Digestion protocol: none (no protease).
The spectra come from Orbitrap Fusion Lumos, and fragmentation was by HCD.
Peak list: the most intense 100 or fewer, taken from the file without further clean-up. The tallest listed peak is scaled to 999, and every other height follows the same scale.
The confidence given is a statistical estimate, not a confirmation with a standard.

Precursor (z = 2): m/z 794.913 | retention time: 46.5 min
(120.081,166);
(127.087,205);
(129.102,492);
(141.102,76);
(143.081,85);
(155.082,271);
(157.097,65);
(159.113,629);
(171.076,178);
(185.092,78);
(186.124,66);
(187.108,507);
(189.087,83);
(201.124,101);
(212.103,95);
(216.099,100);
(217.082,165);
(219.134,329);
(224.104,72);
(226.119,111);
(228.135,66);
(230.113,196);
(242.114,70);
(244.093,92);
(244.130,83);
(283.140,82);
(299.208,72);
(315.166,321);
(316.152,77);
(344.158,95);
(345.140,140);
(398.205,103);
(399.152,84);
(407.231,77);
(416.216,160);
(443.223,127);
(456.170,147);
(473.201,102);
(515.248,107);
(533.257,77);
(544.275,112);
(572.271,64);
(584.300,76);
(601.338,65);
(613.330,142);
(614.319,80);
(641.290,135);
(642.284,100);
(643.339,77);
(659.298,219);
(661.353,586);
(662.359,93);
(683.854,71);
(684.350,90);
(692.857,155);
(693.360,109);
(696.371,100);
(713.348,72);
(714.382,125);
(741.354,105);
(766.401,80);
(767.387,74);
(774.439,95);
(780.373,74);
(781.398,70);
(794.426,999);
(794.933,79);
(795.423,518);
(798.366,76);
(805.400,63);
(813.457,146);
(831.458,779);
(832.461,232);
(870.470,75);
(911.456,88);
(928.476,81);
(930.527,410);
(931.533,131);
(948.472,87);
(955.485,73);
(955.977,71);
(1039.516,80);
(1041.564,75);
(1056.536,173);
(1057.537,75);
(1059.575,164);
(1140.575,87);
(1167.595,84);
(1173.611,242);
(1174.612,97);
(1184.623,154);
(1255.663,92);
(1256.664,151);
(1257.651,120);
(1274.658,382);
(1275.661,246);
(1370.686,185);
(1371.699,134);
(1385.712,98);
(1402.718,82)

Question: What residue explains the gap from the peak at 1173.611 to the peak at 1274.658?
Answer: The distance between the peaks is 101.047, which fits the residue mass of threonine (T), 101.048.

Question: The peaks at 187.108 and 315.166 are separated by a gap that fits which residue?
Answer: Observed 128.058, residue mass 128.059, matched to glutamine (Q).

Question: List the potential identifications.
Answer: SVQTNEVGLKQADTV
Assignment confidence: 0.99

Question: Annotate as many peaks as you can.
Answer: 831.458 y8 | 159.113 a2 | 661.353 y6 | 187.108 b2 | 129.102 int. VG-CO | 930.527 y9 | 1274.658 y12 | 219.134 y2 | 315.166 b3 | 1275.661 y12 isotope | 1173.611 y11 | 832.461 y8 isotope | 659.298 b6 | 230.113 int. QT | 1370.686 b13 | 217.082 int. DT | 1059.575 y10 | 416.216 b4 | 692.857 y13-H2O++ | 1184.623 b11 | 345.140 int. TNE | 641.290 b6-H2O | 1371.699 b13 isotope | 931.533 y9 isotope | 443.223 int. VQTN | 693.360 y13-H2O++ isotope | 515.248 y5-H2O | 398.205 b4-H2O | 473.201 int. QTNE | 201.124 y2-H2O | 216.099 int. TN | 1174.612 y11 isotope | 212.103 int. QT-H2O | 774.439 y7 | 344.158 int. QTN | 662.359 y6 isotope | 244.093 int. NE | 1255.663 b12 | 1167.595 b11-NH3 | 189.087 int. DT-CO | 1402.718 y13 | 928.476 b9 | 643.339 y6-H2O | 533.257 y5 | 407.231 y8-H2O++ | 316.152 y3-H2O | 798.366 b8-NH3 | 584.300 b11-NH3++ | 1041.564 y10-H2O | 299.208 int. GLK | 228.135 int. VQ | 157.097 int. VG

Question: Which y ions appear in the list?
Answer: y2, y5, y6, y7, y8, y9, y10, y11, y12 and y13.

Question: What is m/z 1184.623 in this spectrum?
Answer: That peak, m/z 1184.623, is b11: the first 11 residues (SVQTNEVGLKQ), charge 1+.

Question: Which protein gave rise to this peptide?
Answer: Carbamoyl-phosphate synthase [ammonia], mitochondrial (CPS1, P31327), residues 468 to 482.